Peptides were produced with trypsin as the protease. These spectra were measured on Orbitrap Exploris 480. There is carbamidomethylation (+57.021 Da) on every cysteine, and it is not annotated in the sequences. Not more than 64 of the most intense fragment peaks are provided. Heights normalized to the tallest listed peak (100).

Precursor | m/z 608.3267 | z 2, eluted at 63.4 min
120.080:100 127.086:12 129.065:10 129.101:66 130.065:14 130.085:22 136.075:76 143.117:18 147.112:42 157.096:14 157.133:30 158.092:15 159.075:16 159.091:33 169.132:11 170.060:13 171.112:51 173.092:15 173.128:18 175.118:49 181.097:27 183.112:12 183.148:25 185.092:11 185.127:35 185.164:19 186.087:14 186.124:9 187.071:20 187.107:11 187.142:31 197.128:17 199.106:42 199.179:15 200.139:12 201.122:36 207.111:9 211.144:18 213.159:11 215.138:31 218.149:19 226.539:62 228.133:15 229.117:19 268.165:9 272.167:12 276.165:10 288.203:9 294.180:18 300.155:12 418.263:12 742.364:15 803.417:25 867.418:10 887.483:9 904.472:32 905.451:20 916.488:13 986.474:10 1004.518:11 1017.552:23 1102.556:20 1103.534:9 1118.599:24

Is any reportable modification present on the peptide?
No modification to report.

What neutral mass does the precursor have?
1214.639 Da, i.e. (m/z − 1.00728) × 2.

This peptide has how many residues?
Length: 12 residues.

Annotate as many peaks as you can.
147.11 is y1, 218.15 is y2, 418.26 is y4, 803.42 is y8, 904.47 is y9, 1017.55 is y10, 1118.60 is y11, 199.11 is b2, 129.10 is y1-H2O, 130.09 is y1-NH3, 200.14 is y2-H2O, 201.12 is y2-NH3, 181.10 is b2-H2O, 294.18 is b3-H2O, 867.42 is b9-H2O, 171.11 is a2

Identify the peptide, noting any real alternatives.
PTITNDGVSIAK
Conf.: 90%

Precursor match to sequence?
Using the theoretical m/z of 608.3326, one obtains an error of -9.7 ppm.

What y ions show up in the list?
y1, y2, y4, y8, y9, y10 and y11.